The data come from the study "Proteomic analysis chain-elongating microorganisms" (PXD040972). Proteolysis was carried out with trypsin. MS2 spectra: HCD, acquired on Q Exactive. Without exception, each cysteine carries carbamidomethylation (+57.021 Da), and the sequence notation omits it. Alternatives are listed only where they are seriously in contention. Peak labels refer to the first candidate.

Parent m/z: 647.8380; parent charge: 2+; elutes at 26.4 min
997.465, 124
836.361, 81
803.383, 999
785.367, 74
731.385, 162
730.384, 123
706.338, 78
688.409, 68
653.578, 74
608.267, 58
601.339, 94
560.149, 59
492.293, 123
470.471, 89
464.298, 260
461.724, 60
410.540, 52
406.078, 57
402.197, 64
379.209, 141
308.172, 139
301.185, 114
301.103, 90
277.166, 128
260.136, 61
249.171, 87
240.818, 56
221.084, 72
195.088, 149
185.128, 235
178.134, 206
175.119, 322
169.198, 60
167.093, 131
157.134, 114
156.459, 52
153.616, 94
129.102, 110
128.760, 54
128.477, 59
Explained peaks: 157.134 is a2+; 167.093 is GH-CO internal; 175.119 is y1+; 185.128 is b2+; 195.088 is GH internal; 308.172 is LGH internal; 379.209 is ALGH internal; 402.197 is y8++; 461.724 is y9-H2O++; 464.298 is a5+; 492.293 is b5+; 688.409 is b7+; 706.338 is y7+; 785.367 is y8-H2O+; 803.383 is y8+; 997.465 is y10+
Best match: IALGHPVGCSGAR (almost certain, 99%)
Elemental formula: C54H91N19O16S | Theoretical neutral mass: 1293.6612 Da | Bond coverage: 6 of 12 | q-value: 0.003 | Neutral mass: 1293.661 Da